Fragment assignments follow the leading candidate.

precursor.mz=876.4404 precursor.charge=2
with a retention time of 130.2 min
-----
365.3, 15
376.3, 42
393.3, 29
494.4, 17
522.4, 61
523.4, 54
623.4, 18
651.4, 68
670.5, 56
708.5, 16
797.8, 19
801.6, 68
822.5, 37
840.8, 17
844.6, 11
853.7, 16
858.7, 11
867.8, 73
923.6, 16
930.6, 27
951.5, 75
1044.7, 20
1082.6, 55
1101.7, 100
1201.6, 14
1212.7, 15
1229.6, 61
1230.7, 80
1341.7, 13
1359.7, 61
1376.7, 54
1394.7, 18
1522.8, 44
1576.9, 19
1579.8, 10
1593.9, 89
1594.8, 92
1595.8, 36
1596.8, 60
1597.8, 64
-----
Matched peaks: {"365.3": "a1", "376.3": "y1", "393.3": "b1", "494.4": "a2", "522.4": "b2", "623.4": "a3", "651.4": "b3", "670.5": "y3", "708.5": "b4", "801.6": "y4", "822.5": "b5", "867.8": "p-H2O++", "923.6": "a6", "930.6": "y5", "951.5": "b6", "1044.7": "y6", "1082.6": "b7", "1101.7": "y7", "1201.6": "a8", "1212.7": "y8-H2O or b8-NH3", "1229.6": "b8", "1230.7": "y8", "1341.7": "y9-H2O", "1359.7": "y9", "1376.7": "b9"}
Suggested sequence: [TMT6plex]-YEEGNEMFFK[TMT6plex]
Certainty: 0.99
Next best: none
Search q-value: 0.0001
Protein's organism: Homo sapiens
Precursor neutral mass: 1750.866 Da

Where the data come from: The material is from Homo sapiens. Sample details: run type: fraction series; strain: Jurkat; material: cells; health: T-cell acute lymphoblastic leukemia cell line; time: 4 hours; tmt channels: vehicle (DMSO) x3, ALV1 1 µM, ALV2 1 µM; fraction: 21. Digestion: trypsin. Fragment spectra were generated by CID and measured on Orbitrap Fusion Lumos. The fragment scans are low resolution (about ±0.5 m/z).